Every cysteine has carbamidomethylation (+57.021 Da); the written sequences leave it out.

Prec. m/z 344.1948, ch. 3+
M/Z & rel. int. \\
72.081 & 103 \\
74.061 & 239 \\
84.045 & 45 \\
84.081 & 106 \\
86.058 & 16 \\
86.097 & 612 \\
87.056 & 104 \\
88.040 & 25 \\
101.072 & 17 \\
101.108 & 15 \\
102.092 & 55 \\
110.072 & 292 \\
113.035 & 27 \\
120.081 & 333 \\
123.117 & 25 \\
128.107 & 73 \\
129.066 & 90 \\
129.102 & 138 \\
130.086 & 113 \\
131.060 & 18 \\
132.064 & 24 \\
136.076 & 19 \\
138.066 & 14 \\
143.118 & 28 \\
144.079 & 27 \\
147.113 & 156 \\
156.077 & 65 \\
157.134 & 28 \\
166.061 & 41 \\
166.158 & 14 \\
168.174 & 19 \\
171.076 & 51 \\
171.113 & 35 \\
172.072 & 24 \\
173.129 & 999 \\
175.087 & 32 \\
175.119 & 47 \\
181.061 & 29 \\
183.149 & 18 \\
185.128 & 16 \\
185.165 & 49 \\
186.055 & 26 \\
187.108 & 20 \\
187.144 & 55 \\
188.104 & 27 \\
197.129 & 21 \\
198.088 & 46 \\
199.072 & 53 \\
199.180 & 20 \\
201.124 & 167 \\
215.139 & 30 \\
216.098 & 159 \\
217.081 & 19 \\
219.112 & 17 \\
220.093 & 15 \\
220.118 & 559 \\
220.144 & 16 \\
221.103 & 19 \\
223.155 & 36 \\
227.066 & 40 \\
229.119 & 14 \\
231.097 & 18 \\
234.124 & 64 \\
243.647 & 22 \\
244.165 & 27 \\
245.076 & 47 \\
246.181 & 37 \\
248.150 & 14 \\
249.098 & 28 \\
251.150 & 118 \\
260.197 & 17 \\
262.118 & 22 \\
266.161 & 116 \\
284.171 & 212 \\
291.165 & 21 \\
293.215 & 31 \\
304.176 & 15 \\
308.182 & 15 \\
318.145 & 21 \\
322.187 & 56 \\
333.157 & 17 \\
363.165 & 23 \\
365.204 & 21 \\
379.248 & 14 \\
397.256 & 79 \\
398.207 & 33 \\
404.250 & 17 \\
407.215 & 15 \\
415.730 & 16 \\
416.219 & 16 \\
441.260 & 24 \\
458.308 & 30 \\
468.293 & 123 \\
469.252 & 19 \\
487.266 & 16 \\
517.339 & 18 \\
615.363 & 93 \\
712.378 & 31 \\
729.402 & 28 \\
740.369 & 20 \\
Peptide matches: {"SLTNFALHK": "firm"}
Chemical formula: C47H75N13O13 | Calculated monoisotopic mass: 1029.5607 Da | Bonds covered: 7 of 8 | Source protein: Thioredoxin domain-containing protein (CELE_D2092.4, P91194) | Organism: Caenorhabditis elegans | Stretches of unproven order: S1-L2
Ions assigned: y1 (147.113) | y1++ (74.061) | y2 (284.171) | y3 (397.256) | y4 (468.293) | y5 (615.363) | y5++ (308.182) | y6 (729.402) | y6++ (365.204) | y7++ (415.730) | b2 (201.124) | b4 (416.219) | y1-H2O (129.102) | y1-NH3 (130.086) | y2-H2O (266.161) | y3-H2O (379.248) | y6-NH3 (712.378) | y7-NH3++ (407.215) | b4-H2O (398.207) | a2 (173.129) | int(AL-CO) (157.134) | int(AL) (185.128) | int(LT-CO) (187.144) | int(TN-CO) (188.104) | int(LT-H2O) (197.129) | int(TN-H2O) (198.088) | int(LT) (215.139) | int(TN) (216.098) | int(FA) (219.112) | int(LH-CO) (223.155) | int(NF-CO) (234.124) | int(LH) (251.150) | int(NF) (262.118) | int(ALH) (322.187) | int(NFA) (333.157) | int(TNF) (363.165) | imm(K-NH3) (84.081) | imm(L/I) (86.097) | imm(N) (87.056) | imm(K) (101.108) | imm(H) (110.072) | imm(F) (120.081)

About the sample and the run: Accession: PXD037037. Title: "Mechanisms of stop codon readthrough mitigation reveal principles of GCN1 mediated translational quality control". Species listed for the study: Caenorhabditis elegans and Homo sapiens. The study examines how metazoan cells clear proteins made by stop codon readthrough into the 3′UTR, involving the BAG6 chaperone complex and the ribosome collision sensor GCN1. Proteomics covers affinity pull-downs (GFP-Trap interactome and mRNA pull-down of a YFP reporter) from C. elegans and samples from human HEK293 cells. Proteins were digested with trypsin. Acquisition details: instrument Q Exactive HF, fragmentation HCD.